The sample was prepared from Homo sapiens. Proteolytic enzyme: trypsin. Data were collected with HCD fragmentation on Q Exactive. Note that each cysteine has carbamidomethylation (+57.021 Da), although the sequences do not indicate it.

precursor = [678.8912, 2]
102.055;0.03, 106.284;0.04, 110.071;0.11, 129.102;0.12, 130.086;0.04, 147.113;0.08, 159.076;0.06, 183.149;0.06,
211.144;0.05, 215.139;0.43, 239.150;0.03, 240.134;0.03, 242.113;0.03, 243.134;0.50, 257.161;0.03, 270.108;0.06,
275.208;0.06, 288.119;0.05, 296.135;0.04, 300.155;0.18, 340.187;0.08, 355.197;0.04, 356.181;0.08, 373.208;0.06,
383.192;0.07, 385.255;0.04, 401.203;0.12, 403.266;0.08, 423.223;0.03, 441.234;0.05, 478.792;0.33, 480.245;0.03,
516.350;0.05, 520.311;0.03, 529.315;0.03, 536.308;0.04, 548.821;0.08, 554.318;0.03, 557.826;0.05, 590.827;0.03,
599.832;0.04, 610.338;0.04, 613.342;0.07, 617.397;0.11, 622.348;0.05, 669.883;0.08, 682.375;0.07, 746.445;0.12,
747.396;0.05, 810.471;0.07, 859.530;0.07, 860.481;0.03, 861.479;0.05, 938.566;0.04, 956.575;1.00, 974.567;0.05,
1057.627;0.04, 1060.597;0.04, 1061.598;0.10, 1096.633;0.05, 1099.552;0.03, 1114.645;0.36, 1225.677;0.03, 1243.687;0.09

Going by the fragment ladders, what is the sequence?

Neutral mass 1355.768 Da (precursor m/z 678.8912, 2+).

y series read C-terminus first; origin at water plus a proton (19.018):
y1 147.113: +128.095 = K
y2 275.208: +128.095 = K
y3 403.266: +128.058 = Q
y4 516.350: +113.084 = L/I
y5 617.397: +101.047 = T
y6 746.445: +129.048 = E
y7 859.530: +113.085 = L/I
y8 956.575: +97.045 = P
y9 1057.627: +101.052 = T
y10 1114.645: +57.018 = G
y11 1243.687: +129.042 = E
Interval from the last y ion to the full peptide (MH+): 113.09 = L/I

b series read N-terminus first; origin at a proton (1.007):
b2 243.134: +242.127 = perhaps E + L/I, or K + N (order unknown)
b3 300.155: +57.021 = G
b4 401.203: +101.048 = T

IEGTPLETIQKK, calculated mass 1355.766 Da, is the peptide that was matched. Note that the steps do not separate L from I.

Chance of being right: 0.99
Interpreted peaks: 102.055 = imm E; 129.102 = y_1-H2O; 130.086 = y_1-NH3; 147.113 = y_1; 159.076 = int. GT; 183.149 = int. PL-CO; 211.144 = int. PL; 215.139 = a_2; 243.134 = b_2; 257.161 = int. QK; 270.108 = int. EGT-H2O; 275.208 = y_2; 288.119 = int. EGT; 300.155 = b_3; 340.187 = int. PLE; 373.208 = a_4; 383.192 = b_4-H2O; 385.255 = y_3-H2O; 401.203 = b_4; 403.266 = y_3; 441.234 = int. TPLE; 478.792 = y_8²⁺; 480.245 = b_5-H2O; 516.350 = y_4; 520.311 = y_9-H2O²⁺; 529.315 = y_9²⁺; 548.821 = y_10-H2O²⁺; 554.318 = int. PLETI; 557.826 = y_10²⁺; 613.342 = y_11-H2O²⁺; 617.397 = y_5; 622.348 = y_11²⁺; 669.883 = parent-H2O²⁺; 682.375 = int. PLETIQ; 746.445 = y_6; 859.530 = y_7; 938.566 = y_8-H2O; 956.575 = y_8; 1057.627 = y_9; 1096.633 = y_10-H2O; 1114.645 = y_10; 1225.677 = y_11-H2O; 1243.687 = y_11